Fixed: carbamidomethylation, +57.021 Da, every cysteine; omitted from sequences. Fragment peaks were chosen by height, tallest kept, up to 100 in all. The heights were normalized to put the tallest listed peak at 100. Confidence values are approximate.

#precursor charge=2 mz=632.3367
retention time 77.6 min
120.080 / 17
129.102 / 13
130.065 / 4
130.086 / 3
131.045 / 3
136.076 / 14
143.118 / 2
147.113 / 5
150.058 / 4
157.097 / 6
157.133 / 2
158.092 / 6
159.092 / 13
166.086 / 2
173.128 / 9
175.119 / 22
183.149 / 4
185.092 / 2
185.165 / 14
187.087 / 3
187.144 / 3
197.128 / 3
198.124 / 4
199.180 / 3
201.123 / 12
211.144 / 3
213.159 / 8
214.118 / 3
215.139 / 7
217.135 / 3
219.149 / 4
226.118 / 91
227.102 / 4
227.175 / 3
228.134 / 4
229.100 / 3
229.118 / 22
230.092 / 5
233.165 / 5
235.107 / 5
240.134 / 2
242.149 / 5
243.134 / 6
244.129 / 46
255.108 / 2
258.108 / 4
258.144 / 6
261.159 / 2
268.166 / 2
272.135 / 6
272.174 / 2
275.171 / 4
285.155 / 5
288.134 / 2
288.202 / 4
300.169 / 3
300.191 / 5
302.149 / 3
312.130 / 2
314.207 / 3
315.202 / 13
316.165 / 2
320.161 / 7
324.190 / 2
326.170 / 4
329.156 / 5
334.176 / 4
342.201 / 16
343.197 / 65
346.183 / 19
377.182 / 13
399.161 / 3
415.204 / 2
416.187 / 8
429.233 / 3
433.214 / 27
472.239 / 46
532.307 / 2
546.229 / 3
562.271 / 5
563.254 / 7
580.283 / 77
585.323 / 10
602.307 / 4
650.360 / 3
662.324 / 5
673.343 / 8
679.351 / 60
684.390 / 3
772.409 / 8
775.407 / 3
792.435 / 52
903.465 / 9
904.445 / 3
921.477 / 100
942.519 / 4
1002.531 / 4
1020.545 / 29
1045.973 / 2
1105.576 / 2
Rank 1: (carb)-SLVELVFSGNR, probability 0.99
Modifications: carbamylation on the N-terminus
Theoretical neutral mass: 1262.6619 Da
Mass error: -2.4 ppm
Share of listed intensity explained: 76%
Residues whose order the peaks leave open: G9-N10
Assignments: 175.12 -> y1 | 346.18 -> y3 | 433.21 -> y4 | 580.28 -> y5 | 679.35 -> y6 | 792.44 -> y7 | 921.48 -> y8 | 1020.55 -> y9 | 131.05 -> b1 | 244.13 -> b2 | 343.20 -> b3 | 472.24 -> b4 | 585.32 -> b5 | 684.39 -> b6 | 158.09 -> y1-NH3 | 272.14 -> y2-NH3 | 329.16 -> y3-NH3 | 415.20 -> y4-H2O | 416.19 -> y4-NH3 | 562.27 -> y5-H2O | 563.25 -> y5-NH3 | 662.32 -> y6-NH3 | 775.41 -> y7-NH3 | 903.47 -> y8-H2O | 904.45 -> y8-NH3 | 1002.53 -> y9-H2O | 226.12 -> b2-H2O | 315.20 -> a3 | 185.17 -> int LV-CO | 201.12 -> int VE-CO | 213.16 -> int LV | 215.14 -> int EL-CO | 229.12 -> int VE | 235.11 -> int FS | 243.13 -> int EL | 316.17 -> int VFS-H2O | 324.19 -> int LVE-H2O | 334.18 -> int VFS | 342.20 -> int LVE | 120.08 -> Imm-F

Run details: The sample was prepared from Homo sapiens. Experimental condition: clinical group: histologically normal; time: adult; material: monocytes; extract: basic reversed-phase peptide fractionation; method: basic reversed-phase fractionation, LTQ Orbitrap Elite; fraction: 06. Digestion of the proteins employed trypsin. These are HCD spectra.